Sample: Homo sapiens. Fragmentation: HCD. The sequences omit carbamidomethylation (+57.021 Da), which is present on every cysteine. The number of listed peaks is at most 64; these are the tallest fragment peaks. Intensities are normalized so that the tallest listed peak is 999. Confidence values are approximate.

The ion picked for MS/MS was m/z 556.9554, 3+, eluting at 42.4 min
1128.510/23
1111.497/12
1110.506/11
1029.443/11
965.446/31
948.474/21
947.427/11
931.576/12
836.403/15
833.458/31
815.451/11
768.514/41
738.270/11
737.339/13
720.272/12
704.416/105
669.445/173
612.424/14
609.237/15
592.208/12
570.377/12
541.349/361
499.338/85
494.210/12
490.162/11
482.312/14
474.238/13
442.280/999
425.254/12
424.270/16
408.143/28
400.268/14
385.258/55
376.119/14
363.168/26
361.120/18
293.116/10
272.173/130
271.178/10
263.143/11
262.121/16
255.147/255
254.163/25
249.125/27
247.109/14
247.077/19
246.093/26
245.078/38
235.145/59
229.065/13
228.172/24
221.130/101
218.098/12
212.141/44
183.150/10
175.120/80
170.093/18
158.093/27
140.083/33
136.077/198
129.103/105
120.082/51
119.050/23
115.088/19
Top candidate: VKTFNMDEYVGLPR
Match probability: 98%
Calculated monoisotopic mass: 1667.8341 Da | Explained intensity: 79% | Cleavages seen: 8 of 13 | Observed mass: 1667.844 Da | Residues whose order the peaks leave open: V1-K2, T3-D7
Fragment matches: 175.120 -> y1 +R; 272.173 -> y2 +P; 385.258 -> y3 +L; 442.280 -> y4 +G; 541.349 -> y5 +V; 271.178 -> y5^2; 704.416 -> y6 +Y; 833.458 -> y7 +E; 228.172 -> b2 +VK; 836.403 -> b7; 965.446 -> b8 +E; 1128.510 -> b9 +Y; 158.093 -> y1-NH3; 254.163 -> y2-H2O; 255.147 -> y2-NH3; 424.270 -> y4-H2O; 425.254 -> y4-NH3; 815.451 -> y7-H2O; 947.427 -> b8-H2O; 1110.506 -> b9-H2O; 218.098 -> NM-CO internal; 221.130 -> TF-CO internal; 235.145 -> YV-CO internal; 245.078 -> DE internal; 246.093 -> NM internal; 247.077 -> MD internal; 249.125 -> TF internal; 262.121 -> FN internal; 263.143 -> YV internal; 293.116 -> EY internal; 361.120 -> NMD internal; 363.168 -> TFN internal; 376.119 -> MDE internal; 408.143 -> DEY internal; 490.162 -> NMDE internal; 494.210 -> TFNM internal; 120.082 -> immonium F; 136.077 -> immonium Y